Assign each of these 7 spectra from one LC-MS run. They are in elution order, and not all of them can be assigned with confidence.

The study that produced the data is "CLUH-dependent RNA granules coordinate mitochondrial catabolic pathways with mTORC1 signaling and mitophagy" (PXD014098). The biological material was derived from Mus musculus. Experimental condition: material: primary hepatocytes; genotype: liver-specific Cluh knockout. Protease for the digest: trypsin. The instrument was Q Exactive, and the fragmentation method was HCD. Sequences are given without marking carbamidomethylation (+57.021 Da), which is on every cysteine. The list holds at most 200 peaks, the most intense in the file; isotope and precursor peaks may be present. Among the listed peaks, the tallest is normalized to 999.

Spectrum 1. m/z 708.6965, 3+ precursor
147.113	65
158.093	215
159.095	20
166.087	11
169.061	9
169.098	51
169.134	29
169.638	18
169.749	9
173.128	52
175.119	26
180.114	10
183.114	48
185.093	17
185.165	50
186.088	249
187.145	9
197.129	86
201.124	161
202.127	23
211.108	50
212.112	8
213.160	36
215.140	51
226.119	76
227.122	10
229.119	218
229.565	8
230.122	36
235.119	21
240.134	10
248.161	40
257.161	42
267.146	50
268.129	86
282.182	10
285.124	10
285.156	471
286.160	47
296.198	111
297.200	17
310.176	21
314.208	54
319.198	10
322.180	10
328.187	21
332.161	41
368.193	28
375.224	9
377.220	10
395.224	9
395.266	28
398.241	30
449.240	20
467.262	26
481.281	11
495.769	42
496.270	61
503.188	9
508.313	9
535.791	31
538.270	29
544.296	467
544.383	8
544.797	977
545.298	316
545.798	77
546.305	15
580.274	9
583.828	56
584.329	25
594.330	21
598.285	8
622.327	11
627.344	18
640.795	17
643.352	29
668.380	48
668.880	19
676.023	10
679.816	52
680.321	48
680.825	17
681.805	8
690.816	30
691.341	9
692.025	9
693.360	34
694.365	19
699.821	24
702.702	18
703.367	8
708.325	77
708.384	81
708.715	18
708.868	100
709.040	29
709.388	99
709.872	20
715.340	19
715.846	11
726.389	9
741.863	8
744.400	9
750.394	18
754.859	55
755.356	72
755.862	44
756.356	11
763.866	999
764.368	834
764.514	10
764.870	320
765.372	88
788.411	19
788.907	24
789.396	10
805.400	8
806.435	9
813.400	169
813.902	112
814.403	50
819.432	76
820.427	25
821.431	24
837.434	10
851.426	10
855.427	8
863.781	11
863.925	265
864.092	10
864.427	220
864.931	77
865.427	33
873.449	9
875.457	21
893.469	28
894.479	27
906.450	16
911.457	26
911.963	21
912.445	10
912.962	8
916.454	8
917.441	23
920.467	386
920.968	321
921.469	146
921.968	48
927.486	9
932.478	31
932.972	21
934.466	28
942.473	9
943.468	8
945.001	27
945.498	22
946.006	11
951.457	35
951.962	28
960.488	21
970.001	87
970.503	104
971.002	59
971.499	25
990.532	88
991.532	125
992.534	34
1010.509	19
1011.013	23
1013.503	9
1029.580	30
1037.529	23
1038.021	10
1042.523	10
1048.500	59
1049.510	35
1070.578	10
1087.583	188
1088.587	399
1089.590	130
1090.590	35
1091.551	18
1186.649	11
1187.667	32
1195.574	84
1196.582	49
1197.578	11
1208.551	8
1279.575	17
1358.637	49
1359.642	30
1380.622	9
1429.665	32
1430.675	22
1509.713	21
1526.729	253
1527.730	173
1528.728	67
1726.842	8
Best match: NAVITVPAYFNDSQ[Deamidated]RQATK, 50%; else NAVITVPAYFNDSQRQ[Deamidated]ATK, 45%
Observed mass: 2123.068 Da
Peak annotations (best match): 147.113 is y(1) | 158.093 is a(2) | 159.095 is a(2) iso1 | 169.061 is b(2)-NH3 | 169.098 is internal PA | 169.134 is internal VP-CO | 173.128 is internal TV-CO | 183.114 is internal TV-H2O | 185.165 is internal VI-CO | 186.088 is b(2) | 187.145 is internal IT-CO | 197.129 is internal VP | 201.124 is internal TV | 202.127 is internal TV iso1 | 213.160 is internal VI | 215.140 is internal IT | 248.161 is y(2) | 257.161 is a(3) | 267.146 is b(3)-H2O | 268.129 is b(3)-NH3 | 285.156 is b(3) | 286.160 is b(3) iso1 | 296.198 is internal VIT-H2O | 297.200 is internal VIT-H2O iso1 | 314.208 is internal VIT | 319.198 is y(3) | 332.161 is internal PAY | 398.241 is b(4) | 481.281 is b(5)-H2O | 598.285 is y(10)++ | 679.816 is y(11)++ | 680.321 is y(11)++ iso1 | 680.825 is y(11)++ iso2 | 715.340 is y(12)++ | 715.846 is y(12)++ iso1 | 754.859 is y(13)-H2O++ | 755.356 is y(13)-NH3++ | 755.862 is y(13)-NH3++ iso1 | 763.866 is y(13)++ | 764.368 is y(13)++ iso1 | 764.870 is y(13)++ iso2 | 765.372 is y(13)++ iso3 | 813.400 is y(14)++ | 813.902 is y(14)++ iso1 | 814.403 is y(14)++ iso2 | 819.432 is y(7) | 863.925 is y(15)++ | 864.427 is y(15)++ iso1 | 864.931 is y(15)++ iso2 | 865.427 is y(15)++ iso3 | 911.457 is y(16)-H2O++ | 911.963 is y(16)-H2O++ iso1 | 916.454 is y(8)-H2O | 917.441 is y(8)-NH3 | 920.467 is y(16)++ | 920.968 is y(16)++ iso1 | 921.469 is y(16)++ iso2 | 921.968 is y(16)++ iso3 | 934.466 is y(8) | 970.001 is y(17)++ | 970.503 is y(17)++ iso1 | 971.002 is y(17)++ iso2 | 971.499 is y(17)++ iso3 | 1048.500 is y(9) | 1049.510 is y(9) iso1 | 1195.574 is y(10) | 1196.582 is y(10) iso1 | 1197.578 is y(10) iso2 | 1358.637 is y(11) | 1359.642 is y(11) iso1 | 1429.665 is y(12) | 1430.675 is y(12) iso1 | 1509.713 is y(13)-NH3 | 1526.729 is y(13) | 1527.730 is y(13) iso1 | 1528.728 is y(13) iso2 | 1726.842 is y(15)

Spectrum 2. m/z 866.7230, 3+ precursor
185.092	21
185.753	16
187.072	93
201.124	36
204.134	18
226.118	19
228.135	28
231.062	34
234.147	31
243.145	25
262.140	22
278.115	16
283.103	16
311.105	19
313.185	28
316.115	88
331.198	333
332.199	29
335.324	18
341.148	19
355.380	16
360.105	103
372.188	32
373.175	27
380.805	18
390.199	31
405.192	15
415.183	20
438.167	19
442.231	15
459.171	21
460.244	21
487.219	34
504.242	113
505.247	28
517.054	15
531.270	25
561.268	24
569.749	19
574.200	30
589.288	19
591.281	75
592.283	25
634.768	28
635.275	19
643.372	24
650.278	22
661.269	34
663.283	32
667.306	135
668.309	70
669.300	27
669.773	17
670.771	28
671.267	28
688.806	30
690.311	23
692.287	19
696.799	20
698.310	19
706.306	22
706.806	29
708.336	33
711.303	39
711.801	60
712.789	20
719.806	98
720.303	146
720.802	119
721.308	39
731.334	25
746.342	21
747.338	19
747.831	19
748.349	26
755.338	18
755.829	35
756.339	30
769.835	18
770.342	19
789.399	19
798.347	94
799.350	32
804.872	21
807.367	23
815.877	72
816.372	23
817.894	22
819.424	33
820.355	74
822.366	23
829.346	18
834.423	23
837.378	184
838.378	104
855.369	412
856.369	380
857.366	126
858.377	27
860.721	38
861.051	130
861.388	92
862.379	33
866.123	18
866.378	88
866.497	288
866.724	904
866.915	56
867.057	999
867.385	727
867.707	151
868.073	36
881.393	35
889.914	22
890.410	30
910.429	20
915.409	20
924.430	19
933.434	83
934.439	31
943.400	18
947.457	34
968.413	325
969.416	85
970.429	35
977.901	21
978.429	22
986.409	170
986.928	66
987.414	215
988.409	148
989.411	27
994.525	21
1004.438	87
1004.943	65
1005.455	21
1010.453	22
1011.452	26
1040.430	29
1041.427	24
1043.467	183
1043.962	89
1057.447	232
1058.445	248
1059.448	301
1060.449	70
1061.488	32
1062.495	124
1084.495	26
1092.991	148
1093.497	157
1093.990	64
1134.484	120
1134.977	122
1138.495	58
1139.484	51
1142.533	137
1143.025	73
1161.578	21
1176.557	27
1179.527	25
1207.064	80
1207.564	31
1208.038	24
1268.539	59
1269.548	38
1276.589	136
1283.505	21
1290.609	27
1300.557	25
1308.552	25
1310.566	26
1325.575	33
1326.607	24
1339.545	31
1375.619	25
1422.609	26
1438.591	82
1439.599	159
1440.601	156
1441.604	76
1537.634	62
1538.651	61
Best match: no peptide assigned
Observed mass: 2597.147 Da

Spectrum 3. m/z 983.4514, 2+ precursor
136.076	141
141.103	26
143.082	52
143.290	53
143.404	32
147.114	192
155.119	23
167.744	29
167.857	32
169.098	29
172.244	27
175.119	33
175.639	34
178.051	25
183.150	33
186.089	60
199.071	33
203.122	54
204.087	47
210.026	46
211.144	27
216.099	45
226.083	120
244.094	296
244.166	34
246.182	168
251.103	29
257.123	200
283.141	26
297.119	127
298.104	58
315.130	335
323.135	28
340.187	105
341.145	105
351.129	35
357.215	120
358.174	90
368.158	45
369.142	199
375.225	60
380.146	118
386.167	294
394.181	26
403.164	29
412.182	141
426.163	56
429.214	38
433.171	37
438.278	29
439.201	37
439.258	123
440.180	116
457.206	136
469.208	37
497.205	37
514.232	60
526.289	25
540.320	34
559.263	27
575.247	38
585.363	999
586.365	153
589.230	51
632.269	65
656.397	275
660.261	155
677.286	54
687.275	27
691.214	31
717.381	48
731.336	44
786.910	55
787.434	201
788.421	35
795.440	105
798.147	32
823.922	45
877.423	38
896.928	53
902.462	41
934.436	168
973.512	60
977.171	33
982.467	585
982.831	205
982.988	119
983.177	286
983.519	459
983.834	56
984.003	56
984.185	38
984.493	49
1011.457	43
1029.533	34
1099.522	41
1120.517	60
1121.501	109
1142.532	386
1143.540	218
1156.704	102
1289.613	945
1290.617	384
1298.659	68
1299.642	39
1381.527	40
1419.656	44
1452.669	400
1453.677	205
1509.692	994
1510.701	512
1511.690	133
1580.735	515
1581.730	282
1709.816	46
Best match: AANEAGYFN[Ammonia-loss]EEMAPIEVK, 70%; else none of these, 30%
Observed mass: 1964.888 Da
Peak annotations: 136.076 is imm Y | 141.103 is internal AP-CO | 143.082 is b(2) | 147.114 is y(1) | 169.098 is internal AP | 183.150 is internal PI-CO | 186.089 is internal AN | 211.144 is internal PI | 216.099 is internal NE-CO | 226.083 is internal NE-H2O | 244.094 is internal NE | 246.182 is y(2) | 257.123 is b(3) | 297.119 is internal ANE-H2O | 315.130 is internal ANE | 340.187 is internal PIE | 357.215 is y(3)-H2O | 358.174 is a(4) | 368.158 is b(4)-H2O | 369.142 is b(4)-NH3 | 375.225 is y(3) | 386.167 is b(4) | 439.201 is b(5)-H2O | 439.258 is internal PIEV | 440.180 is b(5)-NH3 | 457.206 is b(5) | 497.205 is b(6)-NH3 | 514.232 is b(6) | 585.363 is y(5) | 586.365 is y(5) iso1 | 656.397 is y(6) | 660.261 is b(7)-NH3 | 677.286 is b(7) | 787.434 is y(7) | 1142.532 is y(10) | 1143.540 is y(10) iso1 | 1289.613 is y(11) | 1290.617 is y(11) iso1 | 1381.527 is b(13) | 1452.669 is y(12) | 1453.677 is y(12) iso1 | 1509.692 is y(13) | 1510.701 is y(13) iso1 | 1580.735 is y(14) | 1581.730 is y(14) iso1

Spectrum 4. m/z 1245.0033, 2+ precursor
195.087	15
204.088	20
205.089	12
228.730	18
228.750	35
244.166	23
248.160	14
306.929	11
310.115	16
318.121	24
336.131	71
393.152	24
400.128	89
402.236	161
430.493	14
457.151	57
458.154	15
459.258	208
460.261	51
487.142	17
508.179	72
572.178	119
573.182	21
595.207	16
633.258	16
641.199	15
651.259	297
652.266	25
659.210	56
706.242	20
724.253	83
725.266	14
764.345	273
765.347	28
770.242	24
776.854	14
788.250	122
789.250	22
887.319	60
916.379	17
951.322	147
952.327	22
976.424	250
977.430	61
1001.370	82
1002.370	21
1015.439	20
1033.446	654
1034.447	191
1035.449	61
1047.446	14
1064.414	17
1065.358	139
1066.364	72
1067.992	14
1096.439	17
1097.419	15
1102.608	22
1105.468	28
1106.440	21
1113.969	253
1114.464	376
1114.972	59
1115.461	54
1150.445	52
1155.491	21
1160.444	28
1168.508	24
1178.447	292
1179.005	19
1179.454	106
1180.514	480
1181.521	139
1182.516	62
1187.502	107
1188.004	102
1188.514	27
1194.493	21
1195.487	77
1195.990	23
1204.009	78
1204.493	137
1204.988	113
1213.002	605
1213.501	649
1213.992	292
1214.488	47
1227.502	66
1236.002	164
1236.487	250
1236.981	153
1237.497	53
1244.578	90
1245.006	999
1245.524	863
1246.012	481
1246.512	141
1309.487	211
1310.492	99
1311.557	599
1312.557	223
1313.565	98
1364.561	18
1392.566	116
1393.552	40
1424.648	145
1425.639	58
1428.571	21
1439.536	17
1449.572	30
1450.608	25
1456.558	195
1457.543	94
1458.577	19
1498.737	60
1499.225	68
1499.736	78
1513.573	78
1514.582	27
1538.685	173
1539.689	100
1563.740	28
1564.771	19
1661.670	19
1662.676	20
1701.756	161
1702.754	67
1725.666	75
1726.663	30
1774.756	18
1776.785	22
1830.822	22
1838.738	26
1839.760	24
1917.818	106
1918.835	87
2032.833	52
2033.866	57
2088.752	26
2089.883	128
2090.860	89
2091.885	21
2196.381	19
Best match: unidentified
Observed mass: 2487.992 Da

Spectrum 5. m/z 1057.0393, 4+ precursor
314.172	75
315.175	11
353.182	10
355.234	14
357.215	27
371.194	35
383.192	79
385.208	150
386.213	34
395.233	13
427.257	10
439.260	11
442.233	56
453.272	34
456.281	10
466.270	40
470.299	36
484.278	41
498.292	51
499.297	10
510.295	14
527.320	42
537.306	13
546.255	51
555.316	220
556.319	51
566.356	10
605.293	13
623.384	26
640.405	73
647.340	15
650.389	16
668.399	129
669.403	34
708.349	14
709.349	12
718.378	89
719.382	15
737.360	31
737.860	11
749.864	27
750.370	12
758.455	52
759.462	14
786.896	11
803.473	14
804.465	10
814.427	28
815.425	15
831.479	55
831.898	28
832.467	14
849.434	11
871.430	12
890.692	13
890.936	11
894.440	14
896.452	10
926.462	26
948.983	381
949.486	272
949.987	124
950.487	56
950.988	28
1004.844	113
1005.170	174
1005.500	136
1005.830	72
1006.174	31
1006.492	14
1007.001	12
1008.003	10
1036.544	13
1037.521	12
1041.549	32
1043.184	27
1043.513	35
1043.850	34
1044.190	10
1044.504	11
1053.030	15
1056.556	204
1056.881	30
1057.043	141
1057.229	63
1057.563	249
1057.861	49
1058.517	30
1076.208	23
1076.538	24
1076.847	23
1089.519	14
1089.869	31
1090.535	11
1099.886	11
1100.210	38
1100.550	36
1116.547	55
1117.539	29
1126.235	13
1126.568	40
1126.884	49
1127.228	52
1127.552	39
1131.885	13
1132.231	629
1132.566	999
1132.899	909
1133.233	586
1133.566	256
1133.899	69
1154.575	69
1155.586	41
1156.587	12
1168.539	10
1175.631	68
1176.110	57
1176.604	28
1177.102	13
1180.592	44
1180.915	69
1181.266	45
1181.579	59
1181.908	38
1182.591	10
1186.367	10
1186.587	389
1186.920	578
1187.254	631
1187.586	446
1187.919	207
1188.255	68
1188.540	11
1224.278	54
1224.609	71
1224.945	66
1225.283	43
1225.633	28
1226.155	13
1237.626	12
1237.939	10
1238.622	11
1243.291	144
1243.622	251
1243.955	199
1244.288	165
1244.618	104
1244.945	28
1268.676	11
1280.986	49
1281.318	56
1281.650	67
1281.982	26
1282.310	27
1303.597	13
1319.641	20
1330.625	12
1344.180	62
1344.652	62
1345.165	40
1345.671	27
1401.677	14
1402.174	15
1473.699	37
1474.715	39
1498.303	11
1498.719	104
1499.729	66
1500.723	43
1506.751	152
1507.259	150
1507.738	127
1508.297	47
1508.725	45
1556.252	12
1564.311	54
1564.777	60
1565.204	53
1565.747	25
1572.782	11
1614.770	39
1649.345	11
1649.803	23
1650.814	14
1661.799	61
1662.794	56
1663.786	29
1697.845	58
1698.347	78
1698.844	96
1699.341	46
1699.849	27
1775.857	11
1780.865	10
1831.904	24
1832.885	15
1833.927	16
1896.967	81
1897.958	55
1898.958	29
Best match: AIAELGIYPAVDPLDSTSRIMDPNIVGNEHYDVARGVQ[Deamidated]K, 80%; else none of these, 20%
Observed mass: 4224.128 Da
Peak annotations: 314.172 is internal IAE | 315.175 is internal IAE iso1 | 357.215 is y(3)-H2O | 371.194 is internal AELG | 383.192 is internal PAVD | 385.208 is b(4) | 386.213 is b(4) iso1 | 427.257 is internal IAEL | 470.299 is a(5) | 498.292 is b(5) | 499.297 is b(5) iso1 | 527.320 is a(6) | 537.306 is b(6)-H2O | 555.316 is b(6) | 556.319 is b(6) iso1 | 640.405 is a(7) | 650.389 is b(7)-H2O | 668.399 is b(7) | 669.403 is b(7) iso1 | 737.360 is y(13)++ | 737.860 is y(13)++ iso1 | 758.455 is y(7) | 759.462 is y(7) iso1 | 786.896 is y(14)++ | 896.452 is y(24)+++ | 948.983 is y(17)++ | 949.486 is y(17)++ iso1 | 949.987 is y(17)++ iso2 | 950.487 is y(17)++ iso3 | 1004.844 is y(27)+++ | 1005.170 is y(27)+++ iso1 | 1005.500 is y(27)+++ iso2 | 1005.830 is y(27)+++ iso3 | 1036.544 is y(9) | 1043.184 is y(28)+++ | 1043.513 is y(28)+++ iso1 | 1043.850 is y(28)+++ iso2 | 1044.190 is y(28)+++ iso3 | 1057.043 is precursor++++ | 1076.208 is y(29)+++ | 1076.538 is y(29)+++ iso1 | 1099.886 is y(30)+++ | 1132.231 is y(31)+++ | 1132.566 is y(31)+++ iso1 | 1132.899 is y(31)+++ iso2 | 1133.233 is y(31)+++ iso3 | 1186.587 is y(32)+++ | 1186.920 is y(32)+++ iso1 | 1187.254 is y(32)+++ iso2 | 1187.586 is y(32)+++ iso3 | 1224.278 is y(33)+++ | 1224.609 is y(33)+++ iso1 | 1224.945 is y(33)+++ iso2 | 1225.283 is y(33)+++ iso3 | 1243.291 is y(34)+++ | 1243.622 is y(34)+++ iso1 | 1243.955 is y(34)+++ iso2 | 1244.288 is y(34)+++ iso3 | 1280.986 is y(35)+++ | 1281.318 is y(35)+++ iso1 | 1281.650 is y(35)+++ iso2 | 1281.982 is y(35)+++ iso3 | 1344.180 is y(24)++ | 1401.677 is y(25)++ | 1402.174 is y(25)++ iso1 | 1473.699 is y(13) | 1474.715 is y(13) iso1 | 1506.751 is y(27)++ | 1507.259 is y(27)++ iso1 | 1572.782 is y(14) | 1697.845 is y(31)++ | 1698.347 is y(31)++ iso1 | 1698.844 is y(31)++ iso2 | 1699.341 is y(31)++ iso3 | 1896.967 is y(17) | 1897.958 is y(17) iso1 | 1898.958 is y(17) iso2

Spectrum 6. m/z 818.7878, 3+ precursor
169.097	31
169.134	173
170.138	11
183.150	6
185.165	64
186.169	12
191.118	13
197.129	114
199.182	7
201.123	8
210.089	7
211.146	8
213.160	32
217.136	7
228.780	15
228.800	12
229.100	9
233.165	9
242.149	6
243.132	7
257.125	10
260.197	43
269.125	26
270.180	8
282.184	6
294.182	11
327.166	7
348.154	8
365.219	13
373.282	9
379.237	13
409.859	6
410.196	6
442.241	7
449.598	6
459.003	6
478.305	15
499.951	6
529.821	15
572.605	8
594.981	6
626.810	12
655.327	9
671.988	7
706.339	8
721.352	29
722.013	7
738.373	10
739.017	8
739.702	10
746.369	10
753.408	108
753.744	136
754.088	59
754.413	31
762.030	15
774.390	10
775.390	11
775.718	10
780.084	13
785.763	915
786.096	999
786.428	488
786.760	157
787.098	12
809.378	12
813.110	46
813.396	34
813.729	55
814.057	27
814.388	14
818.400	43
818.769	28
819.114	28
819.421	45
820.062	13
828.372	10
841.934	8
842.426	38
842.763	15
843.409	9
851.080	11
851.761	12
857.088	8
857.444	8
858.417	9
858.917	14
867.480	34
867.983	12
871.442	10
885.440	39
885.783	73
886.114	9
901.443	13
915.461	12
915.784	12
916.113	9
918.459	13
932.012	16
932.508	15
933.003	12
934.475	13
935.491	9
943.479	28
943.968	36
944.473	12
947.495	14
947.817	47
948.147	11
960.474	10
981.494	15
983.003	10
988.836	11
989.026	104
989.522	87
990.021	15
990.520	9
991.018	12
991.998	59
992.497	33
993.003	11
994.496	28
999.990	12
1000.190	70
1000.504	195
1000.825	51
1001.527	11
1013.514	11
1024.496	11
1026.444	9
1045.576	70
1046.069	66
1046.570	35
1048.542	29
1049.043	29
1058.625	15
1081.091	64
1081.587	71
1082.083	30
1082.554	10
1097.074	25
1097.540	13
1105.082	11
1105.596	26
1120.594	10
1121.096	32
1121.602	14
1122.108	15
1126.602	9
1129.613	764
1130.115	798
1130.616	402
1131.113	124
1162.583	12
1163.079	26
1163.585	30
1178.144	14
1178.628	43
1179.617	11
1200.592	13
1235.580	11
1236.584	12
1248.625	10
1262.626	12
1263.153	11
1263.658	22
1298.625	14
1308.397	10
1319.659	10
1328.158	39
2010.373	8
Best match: VPPAINQ[Deamidated]FTQALDRQTATQLLK, 55%; else VPPAINQFTQ[Deamidated]ALDRQTATQLLK, 20%; else VPPAIN[Deamidated]QFTQALDRQTATQLLK, 15%; else none of these, 10%
Source protein: Large ribosomal subunit protein eL8 (Rpl7a, P12970)
Observed mass: 2453.342 Da
Peak annotations (best match): 169.134 is a(2) | 170.138 is a(2) iso1 | 197.129 is b(2) | 260.197 is y(2) | 282.184 is internal PAI | 294.182 is b(3) | 365.219 is b(4) | 373.282 is y(3) | 379.237 is internal PPAI | 478.305 is b(5) | 529.821 is y(9)++ | 753.408 is y(20)+++ | 753.744 is y(20)+++ iso1 | 785.763 is y(21)+++ | 786.096 is y(21)+++ iso1 | 786.428 is y(21)+++ iso2 | 786.760 is y(21)+++ iso3 | 813.110 is precursor-NH3+++ | 867.480 is y(15)++ | 867.983 is y(15)++ iso1 | 918.459 is b(17)-NH3++ | 932.012 is y(16)++ | 932.508 is y(16)++ iso1 | 933.003 is y(16)++ iso2 | 989.026 is y(17)++ | 989.522 is y(17)++ iso1 | 990.021 is y(17)++ iso2 | 990.520 is y(17)++ iso3 | 1045.576 is y(18)++ | 1046.069 is y(18)++ iso1 | 1046.570 is y(18)++ iso2 | 1058.625 is y(9) | 1081.091 is y(19)++ | 1081.587 is y(19)++ iso1 | 1082.083 is y(19)++ iso2 | 1120.594 is y(20)-H2O++ | 1121.096 is y(20)-NH3++ | 1121.602 is y(20)-NH3++ iso1 | 1122.108 is y(20)-NH3++ iso2 | 1129.613 is y(20)++ | 1130.115 is y(20)++ iso1 | 1130.616 is y(20)++ iso2 | 1131.113 is y(20)++ iso3 | 1178.144 is y(21)++

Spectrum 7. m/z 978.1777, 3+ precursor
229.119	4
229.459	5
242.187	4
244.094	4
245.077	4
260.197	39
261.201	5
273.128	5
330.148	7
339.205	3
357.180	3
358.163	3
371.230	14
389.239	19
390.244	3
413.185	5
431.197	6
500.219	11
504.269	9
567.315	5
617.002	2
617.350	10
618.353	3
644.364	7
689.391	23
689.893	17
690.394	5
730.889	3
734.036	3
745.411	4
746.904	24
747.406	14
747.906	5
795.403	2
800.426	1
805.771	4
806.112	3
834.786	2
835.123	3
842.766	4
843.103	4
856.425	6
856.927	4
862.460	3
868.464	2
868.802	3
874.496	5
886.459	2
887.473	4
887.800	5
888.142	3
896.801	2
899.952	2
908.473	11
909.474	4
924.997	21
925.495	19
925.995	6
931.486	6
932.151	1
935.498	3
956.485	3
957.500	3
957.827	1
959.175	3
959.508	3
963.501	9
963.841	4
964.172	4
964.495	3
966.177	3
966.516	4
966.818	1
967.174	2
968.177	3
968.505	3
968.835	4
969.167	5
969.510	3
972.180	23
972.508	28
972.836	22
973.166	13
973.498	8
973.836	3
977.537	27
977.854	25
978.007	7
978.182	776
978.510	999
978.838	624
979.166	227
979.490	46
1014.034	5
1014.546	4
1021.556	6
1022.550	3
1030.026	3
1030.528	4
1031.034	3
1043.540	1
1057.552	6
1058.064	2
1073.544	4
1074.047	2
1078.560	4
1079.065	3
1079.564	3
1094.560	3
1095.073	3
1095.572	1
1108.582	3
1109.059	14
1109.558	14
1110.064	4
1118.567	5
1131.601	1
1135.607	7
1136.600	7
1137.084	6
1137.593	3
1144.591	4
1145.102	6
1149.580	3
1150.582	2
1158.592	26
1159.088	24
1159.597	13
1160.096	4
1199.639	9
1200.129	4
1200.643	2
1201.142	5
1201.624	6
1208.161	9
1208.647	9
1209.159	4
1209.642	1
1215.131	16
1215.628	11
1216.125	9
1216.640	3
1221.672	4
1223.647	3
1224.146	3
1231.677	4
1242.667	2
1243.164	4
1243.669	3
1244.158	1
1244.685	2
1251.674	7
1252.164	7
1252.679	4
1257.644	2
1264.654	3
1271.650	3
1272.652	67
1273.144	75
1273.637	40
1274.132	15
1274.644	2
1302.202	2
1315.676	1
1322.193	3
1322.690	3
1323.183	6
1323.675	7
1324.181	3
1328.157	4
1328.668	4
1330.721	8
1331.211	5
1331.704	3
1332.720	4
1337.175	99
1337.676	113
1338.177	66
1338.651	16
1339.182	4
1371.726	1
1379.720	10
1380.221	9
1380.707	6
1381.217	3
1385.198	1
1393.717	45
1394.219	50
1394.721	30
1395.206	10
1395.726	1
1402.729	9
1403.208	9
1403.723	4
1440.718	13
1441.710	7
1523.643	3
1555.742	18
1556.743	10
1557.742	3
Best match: [Formyl]-IMGTSPLQIDRAEDRSIFSAVLDELK, 80%; else none of these, 20%
Observed mass: 2931.511 Da
Peak annotations: 229.119 is internal ID | 242.187 is y(2)-H2O | 245.077 is internal ED | 260.197 is y(2) | 261.201 is y(2) iso1 | 273.128 is b(2) | 330.148 is b(3) | 339.205 is internal PLQ | 357.180 is internal QID | 358.163 is internal LDE | 371.230 is y(3)-H2O | 389.239 is y(3) | 390.244 is y(3) iso1 | 413.185 is b(4)-H2O | 431.197 is b(4) | 500.219 is b(5)-H2O | 504.269 is y(4) | 567.315 is internal PLQID | 617.350 is y(5) | 618.353 is y(5) iso1 | 689.391 is y(12)++ | 689.893 is y(12)++ iso1 | 690.394 is y(12)++ iso2 | 746.904 is y(13)++ | 747.406 is y(13)++ iso1 | 747.906 is y(13)++ iso2 | 856.425 is b(8) | 868.464 is y(23)+++ | 868.802 is y(23)+++ iso1 | 874.496 is y(8) | 887.473 is y(24)+++ | 887.800 is y(24)+++ iso1 | 888.142 is y(24)+++ iso2 | 899.952 is b(16)++ | 924.997 is y(16)++ | 925.495 is y(16)++ iso1 | 925.995 is y(16)++ iso2 | 956.485 is b(17)++ | 972.180 is precursor-H2O+++ | 972.508 is precursor-H2O+++ iso1 | 972.836 is precursor-H2O+++ iso2 | 973.166 is precursor-H2O+++ iso3 | 978.182 is precursor+++ | 978.510 is precursor+++ iso1 | 978.838 is precursor+++ iso2 | 979.166 is precursor+++ iso3 | 1021.556 is y(9) | 1022.550 is y(9) iso1 | 1030.026 is b(18)++ | 1030.528 is b(18)++ iso1 | 1031.034 is b(18)++ iso2 | 1073.544 is b(19)++ | 1074.047 is b(19)++ iso1 | 1094.560 is y(19)-NH3++ | 1109.059 is b(20)++ | 1109.558 is b(20)++ iso1 | 1110.064 is b(20)++ iso2 | 1149.580 is b(21)-H2O++ | 1158.592 is b(21)++ | 1159.088 is b(21)++ iso1 | 1159.597 is b(21)++ iso2 | 1160.096 is b(21)++ iso3 | 1199.639 is y(21)-NH3++ | 1208.161 is y(21)++ | 1215.131 is b(22)++ | 1215.628 is b(22)++ iso1 | 1216.125 is b(22)++ iso2 | 1221.672 is y(11) | 1242.667 is y(22)-H2O++ | 1243.164 is y(22)-H2O++ iso1 | 1243.669 is y(22)-H2O++ iso2 | 1251.674 is y(22)++ | 1272.652 is b(23)++ | 1273.144 is b(23)++ iso1 | 1273.637 is b(23)++ iso2 | 1274.132 is b(23)++ iso3 | 1302.202 is y(23)++ | 1322.193 is y(24)-NH3++ | 1322.690 is y(24)-NH3++ iso1 | 1323.183 is y(24)-NH3++ iso2 | 1323.675 is y(24)-NH3++ iso3 | 1328.157 is b(24)-H2O++ | 1328.668 is b(24)-H2O++ iso1 | 1330.721 is y(24)++ | 1337.175 is b(24)++ | 1337.676 is b(24)++ iso1 | 1338.177 is b(24)++ iso2 | 1385.198 is b(25)-NH3++ | 1393.717 is b(25)++ | 1394.219 is b(25)++ iso1 | 1394.721 is b(25)++ iso2 | 1440.718 is b(13) | 1441.710 is b(13) iso1 | 1555.742 is b(14) | 1556.743 is b(14) iso1 | 1557.742 is b(14) iso2